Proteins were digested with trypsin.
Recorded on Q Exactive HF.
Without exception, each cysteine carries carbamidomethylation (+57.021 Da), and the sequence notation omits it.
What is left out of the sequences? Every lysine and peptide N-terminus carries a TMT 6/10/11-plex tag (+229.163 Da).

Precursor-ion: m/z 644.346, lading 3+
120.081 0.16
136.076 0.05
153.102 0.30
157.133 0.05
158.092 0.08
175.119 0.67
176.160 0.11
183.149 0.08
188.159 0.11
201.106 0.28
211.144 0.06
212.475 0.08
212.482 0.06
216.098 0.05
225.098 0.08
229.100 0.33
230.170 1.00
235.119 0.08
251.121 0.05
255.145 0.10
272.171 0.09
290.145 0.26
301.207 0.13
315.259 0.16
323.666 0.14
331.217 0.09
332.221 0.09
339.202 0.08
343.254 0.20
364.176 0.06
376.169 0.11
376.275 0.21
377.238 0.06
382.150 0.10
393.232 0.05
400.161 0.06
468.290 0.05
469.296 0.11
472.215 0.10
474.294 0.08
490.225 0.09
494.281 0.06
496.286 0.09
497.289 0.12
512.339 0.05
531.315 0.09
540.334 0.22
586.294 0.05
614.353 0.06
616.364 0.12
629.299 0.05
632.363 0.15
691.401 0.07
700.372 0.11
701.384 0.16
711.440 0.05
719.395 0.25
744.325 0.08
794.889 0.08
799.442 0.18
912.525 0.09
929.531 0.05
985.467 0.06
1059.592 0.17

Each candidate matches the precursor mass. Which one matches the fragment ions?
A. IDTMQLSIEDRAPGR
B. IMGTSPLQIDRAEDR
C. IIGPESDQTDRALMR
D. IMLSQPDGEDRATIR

B

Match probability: 99%
Annotated peaks: y1+ = 175.119, y2+ = 290.145, y4+ = 490.225, y5++ = 323.666, y14++ = 794.889, b1+ = 343.254, b2+ = 474.294, b3+ = 531.315, b4+ = 632.363, b5+ = 719.395, b7+ = 929.531, y1-NH3+ = 158.092, y4-H2O+ = 472.215, y5-NH3+ = 629.299, y6-NH3+ = 744.325, y8-NH3+ = 985.467, b4-H2O+ = 614.353, b5-H2O+ = 701.384, a1+ = 315.259, a5+ = 691.401, internal PLQ = 339.202, intact tag = 230.170